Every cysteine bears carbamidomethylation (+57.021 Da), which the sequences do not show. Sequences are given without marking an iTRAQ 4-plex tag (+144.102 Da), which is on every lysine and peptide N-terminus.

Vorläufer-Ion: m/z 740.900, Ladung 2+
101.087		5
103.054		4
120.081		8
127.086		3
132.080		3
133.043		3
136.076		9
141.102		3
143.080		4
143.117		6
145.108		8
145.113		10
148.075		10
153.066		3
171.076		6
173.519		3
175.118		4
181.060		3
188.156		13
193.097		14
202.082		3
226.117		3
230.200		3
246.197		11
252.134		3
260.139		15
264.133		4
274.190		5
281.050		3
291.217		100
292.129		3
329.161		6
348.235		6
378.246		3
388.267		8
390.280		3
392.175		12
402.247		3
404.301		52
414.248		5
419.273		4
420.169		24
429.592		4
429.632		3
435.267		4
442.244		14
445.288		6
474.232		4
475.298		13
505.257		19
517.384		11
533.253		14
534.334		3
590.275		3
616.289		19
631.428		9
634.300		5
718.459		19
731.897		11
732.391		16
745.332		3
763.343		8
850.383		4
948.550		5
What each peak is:
y1 291.217
y2 404.301
y3 517.384
y4 631.428
y5 718.459
y7 948.550
b1 260.139
b2 420.169
b3 533.253
b4 634.300
b5 763.343
b6 850.383
y1-17 274.190
b4-18 616.289
b5-18 745.332
a2 392.175
a3 505.257
p-18(2+) 731.897
p-17(2+) 732.391
SN internal 202.082
imm(C(cam)) 133.043
First choice: DCLTESNLIK
How sure: very high
Alternative assignments: none close
Elemental formula: C57[13C]6H109N15[15N]2O21S
Theoretical neutral mass: 1479.7847 Da
Bond coverage: 9 of 9
Protein match: Protein-glutamine gamma-glutamyltransferase 2 (TGM2, P21980)
Location: 553-562
Observed mass: 1479.785 Da
Stretches of unproven order: none

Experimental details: Species: Homo sapiens. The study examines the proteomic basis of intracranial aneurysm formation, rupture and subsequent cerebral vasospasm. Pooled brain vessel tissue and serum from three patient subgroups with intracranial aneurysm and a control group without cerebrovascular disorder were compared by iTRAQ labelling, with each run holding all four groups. Conditions of this sample: material: brain vessel tissue; groups in itraq mix: control and three intracranial aneurysm subgroups (pooled). Protein digestion was performed with trypsin. Precursors were fragmented using HCD; instrument: LTQ Orbitrap.